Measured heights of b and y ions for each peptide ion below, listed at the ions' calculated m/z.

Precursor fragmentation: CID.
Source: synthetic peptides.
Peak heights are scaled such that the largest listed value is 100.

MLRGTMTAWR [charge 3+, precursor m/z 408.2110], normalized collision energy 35
175.119;10.6 "y1"
181.103;0.9 "y2 2+"
201.120;9.4 "b3 2+"
229.631;6.4 "b4 2+"
245.132;8.6 "b2"
267.145;44.7 "y4 2+"
280.155;8.6 "b5 2+"
332.665;17.4 "y5 2+"
345.675;32.4 "b6 2+"
361.198;72.5 "y2"
383.189;5.0 "y6 2+"
396.199;1.0 "b7 2+"
401.233;9.7 "b3"
431.717;8.1 "b8 2+"
432.235;92.7 "y3"
458.254;3.1 "b4"
489.751;26.4 "y8 2+"
524.757;4.0 "b9 2+"
533.283;100.0 "y4"
546.293;59.0 "y9 2+"
559.302;29.3 "b5"
664.324;6.5 "y5"
690.343;29.1 "b6"
791.390;4.9 "b7"
822.393;0.1 "y7"
862.427;1.4 "b8"

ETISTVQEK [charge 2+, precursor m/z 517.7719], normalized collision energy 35
147.113;0.7 "y1"
231.098;5.0 "b2"
252.145;0.1 "y4 2+"
276.155;12.9 "y2"
344.182;2.7 "b3"
346.185;1.4 "y6 2+"
402.727;22.8 "y7 2+"
404.214;51.4 "y3"
431.214;1.5 "b4"
453.251;1.4 "y8 2+"
503.282;49.1 "y4"
532.261;0.6 "b5"
604.330;49.0 "y5"
631.330;1.2 "b6"
691.362;100.0 "y6"
759.388;0.7 "b7"
804.446;17.9 "y7"
888.431;0.9 "b8"
905.494;0.4 "y8"

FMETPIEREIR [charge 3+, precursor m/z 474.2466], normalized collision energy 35
175.119;1.3 "y1"
209.126;0.2 "y3 2+"
279.116;13.2 "b2"
287.177;0.5 "y4 2+"
288.203;4.4 "y2"
351.698;0.3 "y5 2+"
408.159;3.6 "b3"
408.240;3.6 "y6 2+"
417.246;1.1 "y3"
456.767;9.4 "y7 2+"
502.747;0.4 "b8 2+"
507.291;15.3 "y8 2+"
509.206;0.8 "b4"
567.268;1.6 "b9 2+"
571.812;100.0 "y9 2+"
606.259;0.9 "b5"
623.810;0.8 "b10 2+"
637.332;27.3 "y10 2+"
702.389;1.4 "y5"
719.343;0.2 "b6"
815.473;0.1 "y6"
848.386;0.1 "b7"

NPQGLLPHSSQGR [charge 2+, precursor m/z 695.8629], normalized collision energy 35
212.103;0.2 "b2"
232.140;0.7 "y2"
336.165;0.6 "y6 2+"
340.162;2.9 "b3"
360.199;0.8 "y3"
384.691;1.4 "y7 2+"
397.183;1.7 "b4"
429.235;0.1 "b8 2+"
441.233;0.9 "y8 2+"
447.231;4.6 "y4"
497.775;0.7 "y9 2+"
510.267;11.7 "b5"
516.267;0.6 "b10 2+"
526.286;2.4 "y10 2+"
534.263;6.2 "y5"
590.315;17.4 "y11 2+"
623.351;36.1 "b6"
638.841;19.6 "y12 2+"
671.322;2.7 "y6"
720.404;0.5 "b7"
768.375;100.0 "y7"
857.463;4.3 "b8"
881.459;22.6 "y8"
944.495;2.9 "b9"
994.543;4.2 "y9"
1031.527;1.0 "b10"
1051.564;24.4 "y10"
1159.585;1.2 "b11"
1179.623;2.8 "y11"
1216.607;0.6 "b12"

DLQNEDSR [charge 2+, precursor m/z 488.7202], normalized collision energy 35
175.119;4.9 "y1"
229.118;30.7 "b2"
262.151;29.0 "y2"
357.177;26.1 "b3"
374.665;98.9 "y6 2+"
377.178;22.3 "y3"
431.207;16.3 "y7 2+"
471.220;54.4 "b4"
506.221;17.5 "y4"
600.262;15.1 "b5"
620.263;100.0 "y5"
715.289;17.8 "b6"
748.322;66.3 "y6"
802.321;3.3 "b7"

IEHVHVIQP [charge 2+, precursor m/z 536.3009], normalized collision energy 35
240.134;0.7 "b4 2+"
243.134;1.1 "b2"
244.129;2.9 "y2"
297.174;0.2 "y5 2+"
346.708;0.1 "y6 2+"
357.213;2.2 "y3"
358.198;2.7 "b6 2+"
380.193;0.8 "b3"
414.740;4.1 "b7 2+"
415.238;4.1 "y7 2+"
456.282;13.0 "y4"
478.769;100.0 "b8 2+"
479.261;100.0 "b4"
593.341;0.8 "y5"
616.320;0.7 "b5"
692.409;1.2 "y6"
715.389;2.1 "b6"
828.473;14.2 "b7"
829.468;5.3 "y7"
956.531;14.6 "b8"